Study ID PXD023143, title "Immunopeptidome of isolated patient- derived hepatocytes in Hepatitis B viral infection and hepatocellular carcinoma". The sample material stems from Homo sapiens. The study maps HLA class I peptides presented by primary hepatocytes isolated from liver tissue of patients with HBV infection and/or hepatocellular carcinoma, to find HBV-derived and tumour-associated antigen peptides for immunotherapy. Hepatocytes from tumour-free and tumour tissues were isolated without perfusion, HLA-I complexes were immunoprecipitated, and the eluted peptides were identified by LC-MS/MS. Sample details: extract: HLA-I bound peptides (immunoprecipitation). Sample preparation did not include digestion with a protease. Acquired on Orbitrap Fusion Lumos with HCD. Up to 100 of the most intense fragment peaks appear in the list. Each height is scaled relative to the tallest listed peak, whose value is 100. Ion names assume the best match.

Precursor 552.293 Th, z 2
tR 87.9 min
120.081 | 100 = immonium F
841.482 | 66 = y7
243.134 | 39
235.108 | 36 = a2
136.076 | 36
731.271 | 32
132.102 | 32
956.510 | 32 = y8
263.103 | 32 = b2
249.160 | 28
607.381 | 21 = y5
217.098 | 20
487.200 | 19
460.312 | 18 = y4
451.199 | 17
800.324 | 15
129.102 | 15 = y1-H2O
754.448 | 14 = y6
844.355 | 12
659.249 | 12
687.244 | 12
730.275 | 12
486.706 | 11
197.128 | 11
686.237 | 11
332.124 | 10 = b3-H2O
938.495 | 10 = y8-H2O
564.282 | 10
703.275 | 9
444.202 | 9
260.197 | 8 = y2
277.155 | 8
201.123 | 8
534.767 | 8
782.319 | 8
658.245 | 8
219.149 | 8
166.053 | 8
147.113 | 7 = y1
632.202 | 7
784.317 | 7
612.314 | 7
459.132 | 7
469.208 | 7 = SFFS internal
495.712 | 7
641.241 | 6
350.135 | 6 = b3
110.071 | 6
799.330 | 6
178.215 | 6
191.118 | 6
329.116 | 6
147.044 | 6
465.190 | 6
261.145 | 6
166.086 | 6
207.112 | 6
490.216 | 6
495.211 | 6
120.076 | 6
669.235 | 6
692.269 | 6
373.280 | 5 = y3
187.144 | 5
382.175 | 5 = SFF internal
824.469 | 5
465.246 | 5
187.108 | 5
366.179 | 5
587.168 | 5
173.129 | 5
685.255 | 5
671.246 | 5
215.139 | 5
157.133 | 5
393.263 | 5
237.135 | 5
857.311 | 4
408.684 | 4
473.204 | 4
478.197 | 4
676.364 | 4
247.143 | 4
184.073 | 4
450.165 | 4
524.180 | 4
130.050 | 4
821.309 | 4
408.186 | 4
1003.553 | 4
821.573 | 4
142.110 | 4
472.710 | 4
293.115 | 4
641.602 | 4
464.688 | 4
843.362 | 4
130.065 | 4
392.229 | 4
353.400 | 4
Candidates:
1. FDSFFSLIK - 99%
Mods: none
Elemental formula: C55H78N10O14
Matched intensity: 36%
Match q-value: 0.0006
Protein: Carbamoyl-phosphate synthase [ammonia], mitochondrial (CPS1, P31327)
Protein positions: 391-399
Neutral mass: 1102.571 Da
Residues the ladder does not order: none